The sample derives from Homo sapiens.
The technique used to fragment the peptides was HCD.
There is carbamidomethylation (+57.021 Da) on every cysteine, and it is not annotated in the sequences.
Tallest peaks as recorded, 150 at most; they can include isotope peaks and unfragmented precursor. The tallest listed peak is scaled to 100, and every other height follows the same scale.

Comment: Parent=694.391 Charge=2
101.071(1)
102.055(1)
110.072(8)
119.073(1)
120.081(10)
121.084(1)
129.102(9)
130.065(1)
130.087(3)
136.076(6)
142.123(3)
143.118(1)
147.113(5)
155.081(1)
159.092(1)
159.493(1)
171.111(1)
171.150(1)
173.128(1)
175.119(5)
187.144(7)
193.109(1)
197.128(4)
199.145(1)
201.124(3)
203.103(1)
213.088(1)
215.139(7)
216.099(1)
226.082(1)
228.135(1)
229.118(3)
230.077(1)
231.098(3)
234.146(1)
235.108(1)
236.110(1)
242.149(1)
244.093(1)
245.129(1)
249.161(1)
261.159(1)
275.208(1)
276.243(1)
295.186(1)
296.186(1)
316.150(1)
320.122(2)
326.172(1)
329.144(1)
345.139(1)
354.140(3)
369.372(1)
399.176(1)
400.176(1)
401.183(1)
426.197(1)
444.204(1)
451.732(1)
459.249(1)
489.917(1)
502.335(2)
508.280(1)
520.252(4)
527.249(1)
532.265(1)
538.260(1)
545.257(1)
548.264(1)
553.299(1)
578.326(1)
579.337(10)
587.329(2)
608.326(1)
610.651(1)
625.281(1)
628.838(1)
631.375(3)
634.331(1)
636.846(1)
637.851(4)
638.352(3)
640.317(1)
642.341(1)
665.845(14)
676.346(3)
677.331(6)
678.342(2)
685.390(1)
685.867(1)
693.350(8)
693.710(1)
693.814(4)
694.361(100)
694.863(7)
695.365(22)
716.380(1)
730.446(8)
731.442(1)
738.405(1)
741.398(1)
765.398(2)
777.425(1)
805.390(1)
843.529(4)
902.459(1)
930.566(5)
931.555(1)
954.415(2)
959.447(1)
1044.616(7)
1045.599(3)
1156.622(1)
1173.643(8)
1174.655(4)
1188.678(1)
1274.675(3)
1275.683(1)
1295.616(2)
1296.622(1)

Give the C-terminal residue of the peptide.
That is lysine (K).

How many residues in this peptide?
12 amino acid residues.

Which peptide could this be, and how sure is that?
ITENSIVENLKK - 99%

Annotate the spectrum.
129.102 y1-H2O, 1173.643 y10, 730.446 y6, 187.144 a2, 215.139 b2, 147.113 y1, 930.566 y8, 637.851 y11 2+, 197.128 b2-H2O, 843.529 y7, 1174.655 y10 isotope, 631.375 y5, 638.352 y11 2+ isotope, 130.087 y1-NH3, 587.329 y10 2+, 502.335 y4, 275.208 y2, 1156.622 y10-NH3, 527.249 b5-H2O, 345.139 internal-TEN, 102.055 E immonium, 578.326 y10-H2O 2+, 545.257 b5, 685.390 precursor-H2O 2+, 326.172 b3-H2O

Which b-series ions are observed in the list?
b2 and b5.

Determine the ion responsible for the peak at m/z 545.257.
The peak at m/z 545.257 is assigned to b5, which represents the first 5 residues (ITENS), charge 1+.